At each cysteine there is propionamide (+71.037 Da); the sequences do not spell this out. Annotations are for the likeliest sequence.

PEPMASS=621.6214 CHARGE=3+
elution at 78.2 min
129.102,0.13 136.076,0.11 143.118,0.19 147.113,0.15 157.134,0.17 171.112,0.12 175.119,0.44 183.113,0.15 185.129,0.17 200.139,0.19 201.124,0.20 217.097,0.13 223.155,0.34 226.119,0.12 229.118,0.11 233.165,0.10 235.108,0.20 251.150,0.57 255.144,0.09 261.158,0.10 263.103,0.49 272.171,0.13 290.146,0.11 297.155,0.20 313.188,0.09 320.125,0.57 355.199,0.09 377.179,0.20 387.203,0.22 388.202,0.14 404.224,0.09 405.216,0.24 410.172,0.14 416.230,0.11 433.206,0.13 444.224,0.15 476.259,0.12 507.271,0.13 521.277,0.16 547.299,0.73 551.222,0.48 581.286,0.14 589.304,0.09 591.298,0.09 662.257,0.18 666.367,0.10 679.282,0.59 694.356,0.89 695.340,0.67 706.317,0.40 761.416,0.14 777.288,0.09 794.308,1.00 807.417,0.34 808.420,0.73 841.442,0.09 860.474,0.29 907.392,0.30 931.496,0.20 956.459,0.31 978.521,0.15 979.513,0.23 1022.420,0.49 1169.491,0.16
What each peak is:
m/z 175.12: y1
m/z 201.12: internal-DI-CO
m/z 223.16: a2
m/z 226.12: internal-PGA
m/z 229.12: internal-DI
m/z 235.11: internal-FD-CO
m/z 251.15: b2
m/z 263.10: internal-FD
m/z 290.15: y2
m/z 297.16: internal-PGAA
m/z 377.18: y3
m/z 410.17: internal-FFD
m/z 444.22: internal-PGAAF
m/z 476.26: b5
m/z 547.30: b6
m/z 551.22: y4
m/z 662.26: y5-NH3
m/z 679.28: y5
m/z 777.29: y6-NH3
m/z 794.31: y6
m/z 841.44: b8
m/z 907.39: y7
m/z 956.46: b9
m/z 1022.42: y8
m/z 1169.49: y9
Leading candidate: HIPGAAFFDIDQCSDR (99%)
Precursor error: +0.3 ppm
Matched intensity: 48%
Organism: Bos taurus
Precursor neutral mass: 1861.842 Da
Stretches of unproven order: H1-I2, P3-A5

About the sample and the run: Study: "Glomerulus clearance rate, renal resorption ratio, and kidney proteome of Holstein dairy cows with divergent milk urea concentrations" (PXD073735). The biological source of the sample is Bos taurus. The sample: strain: German Holstein; material: kidney cortex and medulla; medium: total mixed ration, 15% crude protein. Enzyme: trypsin. The peptides were measured on Q Exactive HF.